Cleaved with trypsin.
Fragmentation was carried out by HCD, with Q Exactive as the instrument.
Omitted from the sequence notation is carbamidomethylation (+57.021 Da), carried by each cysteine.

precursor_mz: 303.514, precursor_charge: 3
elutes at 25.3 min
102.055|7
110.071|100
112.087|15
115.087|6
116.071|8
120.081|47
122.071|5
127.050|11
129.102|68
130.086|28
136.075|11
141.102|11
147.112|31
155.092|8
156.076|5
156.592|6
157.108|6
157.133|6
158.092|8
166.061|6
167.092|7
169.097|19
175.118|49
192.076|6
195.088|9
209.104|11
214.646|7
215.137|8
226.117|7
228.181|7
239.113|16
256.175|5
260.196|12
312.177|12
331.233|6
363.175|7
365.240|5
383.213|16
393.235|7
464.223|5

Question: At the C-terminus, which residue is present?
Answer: Residue: lysine (K).

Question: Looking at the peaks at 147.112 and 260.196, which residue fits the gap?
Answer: It works out to 113.084, which fits leucine or isoleucine (L/I) (residue mass 113.084).

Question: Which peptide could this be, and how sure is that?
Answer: THKNPALK
Conf.: 0.99

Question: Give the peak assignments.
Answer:
Imm-H: 110.071
y1-18: 129.102
y1-17: 130.086
y1: 147.112
y4^2: 214.646
b2: 239.113
y2: 260.196
y3: 331.233
b4-17: 464.223

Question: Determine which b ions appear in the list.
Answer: b2.

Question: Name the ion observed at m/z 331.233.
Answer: That peak, m/z 331.233, is y3: the last 3 residues (ALK), charge 1+.

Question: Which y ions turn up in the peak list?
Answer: y1, y2, y3 and y4.

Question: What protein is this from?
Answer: Adenylyl cyclase-associated protein 1 (CAP1, Q01518, Homo sapiens), residues 280 to 287.